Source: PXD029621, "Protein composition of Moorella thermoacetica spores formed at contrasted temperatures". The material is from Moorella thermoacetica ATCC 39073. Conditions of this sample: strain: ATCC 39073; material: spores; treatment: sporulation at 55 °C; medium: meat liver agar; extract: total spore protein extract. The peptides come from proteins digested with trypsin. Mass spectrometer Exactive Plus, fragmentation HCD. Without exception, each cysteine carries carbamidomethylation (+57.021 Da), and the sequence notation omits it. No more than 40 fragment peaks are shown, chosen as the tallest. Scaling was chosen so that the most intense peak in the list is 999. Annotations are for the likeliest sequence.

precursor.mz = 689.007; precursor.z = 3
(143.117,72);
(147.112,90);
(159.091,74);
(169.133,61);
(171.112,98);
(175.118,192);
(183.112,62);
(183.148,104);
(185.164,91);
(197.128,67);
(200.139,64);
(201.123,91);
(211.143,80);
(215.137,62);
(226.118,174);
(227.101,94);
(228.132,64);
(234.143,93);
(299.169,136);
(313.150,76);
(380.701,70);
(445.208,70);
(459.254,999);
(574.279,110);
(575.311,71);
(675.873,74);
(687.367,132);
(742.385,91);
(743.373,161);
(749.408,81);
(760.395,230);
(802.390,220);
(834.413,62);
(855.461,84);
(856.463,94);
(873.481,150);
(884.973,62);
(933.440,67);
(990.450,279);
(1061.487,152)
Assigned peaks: y1+ +K = 147.11, y2+ +S = 234.14, y4+ +PQ = 459.25, y5+ +D = 574.28, y6+ +L = 687.37, y7+ +D = 802.39, y9+ +GM = 990.45, y10+ +A = 1061.49, b2+ +QV = 228.13, b3+ +A = 299.17, b5+ +YL = 575.31, b7+ +QG = 760.40, b8+ +L = 873.48, b4-NH3+ = 445.21, b7-H2O+ = 742.39, b7-NH3+ = 743.37, b8-H2O+ = 855.46, a2+ = 200.14, internal VA-CO = 143.12, internal VA = 171.11, internal PQ = 226.12, internal PQS = 313.15
What it could be: {"QVAYLQGLMAGMDLDPQSK": "99%"}
Monoisotopic mass: 2064.0020 Da
Backbone bonds with an ion: 13 of 18
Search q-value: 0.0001
Measured neutral mass: 2063.999 Da
Order taken from the database: Q1-V2, Y4-L5, Q6-G7, G11-M12, P16-Q17